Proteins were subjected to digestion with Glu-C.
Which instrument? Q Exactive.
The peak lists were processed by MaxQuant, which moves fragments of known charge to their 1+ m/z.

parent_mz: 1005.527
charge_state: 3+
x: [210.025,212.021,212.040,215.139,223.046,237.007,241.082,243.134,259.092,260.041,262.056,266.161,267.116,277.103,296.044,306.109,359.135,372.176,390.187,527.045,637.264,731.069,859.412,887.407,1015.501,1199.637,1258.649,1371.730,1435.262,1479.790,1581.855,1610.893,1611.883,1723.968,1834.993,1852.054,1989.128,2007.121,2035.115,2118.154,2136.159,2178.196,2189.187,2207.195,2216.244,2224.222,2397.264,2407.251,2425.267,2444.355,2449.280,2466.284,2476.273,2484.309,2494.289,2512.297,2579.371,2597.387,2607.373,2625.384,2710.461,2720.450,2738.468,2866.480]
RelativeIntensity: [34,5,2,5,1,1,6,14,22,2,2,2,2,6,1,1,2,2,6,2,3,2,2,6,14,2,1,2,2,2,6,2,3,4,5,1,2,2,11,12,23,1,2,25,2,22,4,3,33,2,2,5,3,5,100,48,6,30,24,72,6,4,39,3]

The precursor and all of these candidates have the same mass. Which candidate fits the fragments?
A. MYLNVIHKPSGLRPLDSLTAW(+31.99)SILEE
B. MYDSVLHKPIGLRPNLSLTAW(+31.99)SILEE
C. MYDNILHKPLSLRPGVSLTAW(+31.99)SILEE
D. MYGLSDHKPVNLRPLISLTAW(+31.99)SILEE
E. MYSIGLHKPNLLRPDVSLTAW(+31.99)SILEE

C, sequence MYDNILHKPLSLRPGVSLTAW(+31.99)SILEE.

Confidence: 85%
Assigned peaks:
| m/z | ion |
|---|---|
| 277.103 | y2 |
| 390.187 | y3 |
| 2720.450 | y24 |
| 637.264 | b5 |
| 887.407 | b7 |
| 1015.501 | b8 |
| 1581.855 | b13 |
| 1834.993 | b16 |
| 2035.115 | b18 |
| 2136.159 | b19 |
| 2207.195 | b20 |
| 2425.267 | b21 |
| 2512.297 | b22 |
| 2625.384 | b23 |
| 2738.468 | b24 |
| 259.092 | y2-H2O |
| 372.176 | y3-H2O |
| 2866.480 | y25-NH3 |
| 2118.154 | b19-H2O |
| 2189.187 | b20-H2O |
| 2407.251 | b21-H2O |
| 2494.289 | b22-H2O |
| 2607.373 | b23-H2O |
| 267.116 | a2 |
| 859.412 | a7 |
| 2007.121 | a18 |
| 2397.264 | a21 |
| 2484.309 | a22 |
| 2597.387 | a23 |
| 2710.461 | a24 |
| 215.139 | internal LT |
| 243.134 | internal LE |
| 266.161 | internal HK |
| 306.109 | internal W(+31.99)S |